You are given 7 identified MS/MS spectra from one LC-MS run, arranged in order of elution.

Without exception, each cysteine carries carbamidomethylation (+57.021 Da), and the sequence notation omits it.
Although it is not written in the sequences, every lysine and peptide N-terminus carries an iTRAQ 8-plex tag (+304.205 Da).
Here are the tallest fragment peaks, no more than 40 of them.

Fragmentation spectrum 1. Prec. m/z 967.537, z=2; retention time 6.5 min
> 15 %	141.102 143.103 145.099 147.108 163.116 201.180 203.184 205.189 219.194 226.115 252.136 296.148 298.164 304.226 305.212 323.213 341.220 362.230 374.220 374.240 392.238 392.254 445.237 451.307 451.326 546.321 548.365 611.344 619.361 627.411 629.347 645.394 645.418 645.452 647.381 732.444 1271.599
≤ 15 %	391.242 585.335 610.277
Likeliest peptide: SPGTPAGEGSGSPPK
Reliability: 90%
Monoisotopic mass: 1933.0366 Da
Matched intensity: 30%
Observed mass: 1933.059 Da
Stretches of unproven order: P2-G3, T4-G11
Identified fragments: [(451.326, "y1"), (548.365, "y2"), (645.418, "y3"), (732.444, "y4"), (392.238, "b1"), (546.321, "b3"), (627.411, "y3-H2O"), (629.347, "b4-H2O"), (1271.599, "b12-H2O"), (226.115, "PAG internal"), (305.212, "cleaved tag")]

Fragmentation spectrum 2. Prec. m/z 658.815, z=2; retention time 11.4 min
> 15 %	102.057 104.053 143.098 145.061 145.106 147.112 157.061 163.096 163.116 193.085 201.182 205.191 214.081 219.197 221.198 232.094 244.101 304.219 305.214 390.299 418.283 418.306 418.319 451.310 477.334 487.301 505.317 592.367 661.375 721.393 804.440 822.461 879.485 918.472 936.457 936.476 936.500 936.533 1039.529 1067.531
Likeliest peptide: LSSETGGMGSS
Reliability: 99%
Monoisotopic mass: 1315.6232 Da
Matched intensity: 38%
Observed mass: 1315.615 Da
Stretches of unproven order: none
Identified fragments: [(193.085, "y2"), (418.306, "b1"), (592.367, "b3"), (721.393, "b4"), (822.461, "b5"), (879.485, "b6"), (936.500, "b7"), (1067.531, "b8"), (232.094, "y3-H2O"), (804.440, "b5-H2O"), (918.472, "b7-H2O"), (390.299, "a1"), (477.334, "a2"), (102.057, "imm E"), (104.053, "imm M"), (305.214, "cleaved tag")]

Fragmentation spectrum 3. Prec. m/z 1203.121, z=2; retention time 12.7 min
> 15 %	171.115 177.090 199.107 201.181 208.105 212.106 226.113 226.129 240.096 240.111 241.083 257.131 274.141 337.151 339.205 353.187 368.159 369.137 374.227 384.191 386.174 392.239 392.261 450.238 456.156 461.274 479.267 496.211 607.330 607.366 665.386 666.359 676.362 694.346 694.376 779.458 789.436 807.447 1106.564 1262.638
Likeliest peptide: SSQSLPSDSSPQLQQEQPTG
Reliability: 90%
Monoisotopic mass: 2404.1661 Da
Matched intensity: 52%
Observed mass: 2404.227 Da
Stretches of unproven order: P6-D8, S9-Q17, T19-G20
Identified fragments: [(177.090, "y2"), (274.141, "y3"), (392.239, "b1"), (479.267, "b2"), (607.330, "b3"), (694.376, "b4"), (807.447, "b5"), (1106.564, "b8"), (384.191, "y4-H2O"), (461.274, "b2-H2O"), (676.362, "b4-H2O"), (789.436, "b5-H2O"), (1262.638, "b10-H2O"), (779.458, "a5"), (199.107, "PT internal"), (339.205, "PQL internal")]

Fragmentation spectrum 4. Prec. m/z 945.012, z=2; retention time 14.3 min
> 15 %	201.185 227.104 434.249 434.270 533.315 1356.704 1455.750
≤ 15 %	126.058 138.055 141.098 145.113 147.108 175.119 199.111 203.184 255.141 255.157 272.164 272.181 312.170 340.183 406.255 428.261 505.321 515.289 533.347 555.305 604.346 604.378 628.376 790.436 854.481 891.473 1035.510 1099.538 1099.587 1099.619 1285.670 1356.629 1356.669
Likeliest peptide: EVAGETGSPELSGVPR
Reliability: 99%
Monoisotopic mass: 1887.9845 Da
Matched intensity: 58%
Observed mass: 1888.009 Da
Stretches of unproven order: A3-E5, G7-S8, P9-E10, G13-P15
Identified fragments: [(175.119, "y1"), (428.261, "y4"), (515.289, "y5"), (628.376, "y6"), (854.481, "y8"), (1099.587, "y11"), (1356.669, "y14"), (1455.750, "y15"), (434.249, "b1"), (533.315, "b2"), (790.436, "b5"), (891.473, "b6"), (1035.510, "b8"), (255.141, "y2-NH3"), (1356.704, "b11-H2O"), (406.255, "a1"), (505.321, "a2"), (227.104, "PE internal"), (340.183, "PEL internal")]

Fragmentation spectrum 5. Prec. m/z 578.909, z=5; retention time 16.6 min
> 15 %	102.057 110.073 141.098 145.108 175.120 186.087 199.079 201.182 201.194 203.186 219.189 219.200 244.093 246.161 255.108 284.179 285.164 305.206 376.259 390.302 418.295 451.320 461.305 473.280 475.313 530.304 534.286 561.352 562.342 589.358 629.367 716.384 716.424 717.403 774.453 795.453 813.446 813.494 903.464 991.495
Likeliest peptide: IGNTEDGALPKEDEPSVGQVAR
Reliability: 90%
Monoisotopic mass: 2889.5293 Da
Matched intensity: 38%
Observed mass: 2889.509 Da
Stretches of unproven order: T4-G7, A8-E14, P15-S16, Q19-V20
Identified fragments: [(175.120, "y1"), (246.161, "y2"), (473.280, "y4"), (530.304, "y5"), (629.367, "y6"), (813.446, "y8"), (418.295, "b1"), (475.313, "b2"), (589.358, "b3"), (991.495, "b7"), (795.453, "y8-H2O"), (390.302, "a1"), (244.093, "DGA internal"), (903.464, "PKEDE internal")]

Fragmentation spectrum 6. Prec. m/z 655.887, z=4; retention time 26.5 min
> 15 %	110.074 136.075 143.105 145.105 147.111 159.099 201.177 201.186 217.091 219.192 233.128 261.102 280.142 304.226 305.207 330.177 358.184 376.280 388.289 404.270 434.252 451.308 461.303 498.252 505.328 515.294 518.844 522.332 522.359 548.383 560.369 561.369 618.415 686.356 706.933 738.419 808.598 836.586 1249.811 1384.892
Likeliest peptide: VKVTVNYPPYISEAK
Reliability: 90%
Monoisotopic mass: 2619.5404 Da
Matched intensity: 27%
Observed mass: 2619.519 Da
Stretches of unproven order: V1-K2, V3-T4, V5-N6, P8-I11, S12-E13, A14-K15
Identified fragments: [(522.359, "y2"), (738.419, "y4"), (836.586, "b2"), (518.844, "b4²⁺"), (1249.811, "b6"), (706.933, "b7²⁺"), (505.328, "y2-NH3"), (376.280, "a1"), (808.598, "a2"), (136.075, "imm Y")]

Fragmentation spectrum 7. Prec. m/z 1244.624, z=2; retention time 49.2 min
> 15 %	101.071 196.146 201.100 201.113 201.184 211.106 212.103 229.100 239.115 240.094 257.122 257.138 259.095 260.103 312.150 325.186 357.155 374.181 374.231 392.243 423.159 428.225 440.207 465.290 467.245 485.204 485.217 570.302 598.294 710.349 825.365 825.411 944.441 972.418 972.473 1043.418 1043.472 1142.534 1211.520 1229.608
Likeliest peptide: STGCDFAVSPNLMPMQQIST
Reliability: 90%
Monoisotopic mass: 2487.1751 Da
Matched intensity: 20%
Observed mass: 2487.233 Da
Stretches of unproven order: T2-C4, F6-A7, S9-T20
Identified fragments: [(392.243, "b1"), (710.349, "b4"), (825.365, "b5"), (1043.472, "b7"), (1142.534, "b8"), (465.290, "a2"), (101.071, "imm Q")]

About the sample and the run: The sample was prepared from Rattus norvegicus. The study looks for brain proteins altered in sepsis-associated encephalopathy in a rat model. Rats got cecal ligation and puncture (CLP) or sham surgery, whole brains were taken 24 h later, and pooled brain lysates from both groups were compared by isobaric-labelled quantitative proteomics. Whole brains (3 pooled per tube) lysed in SDS buffer, reduced, alkylated, trypsin digested, iTRAQ 8-plex labelled, high-pH reversed-phase fractionated into 12 fractions, nano-LC C18 with data-dependent acquisition on a TripleTOF 5600. Conditions of this sample: strain: Sprague-Dawley; material: whole brain tissue; time: 24 h after surgery; mixed groups: cecal ligation and puncture sepsis and sham surgery. Cleaved with trypsin. Instrument | TripleTOF 5600.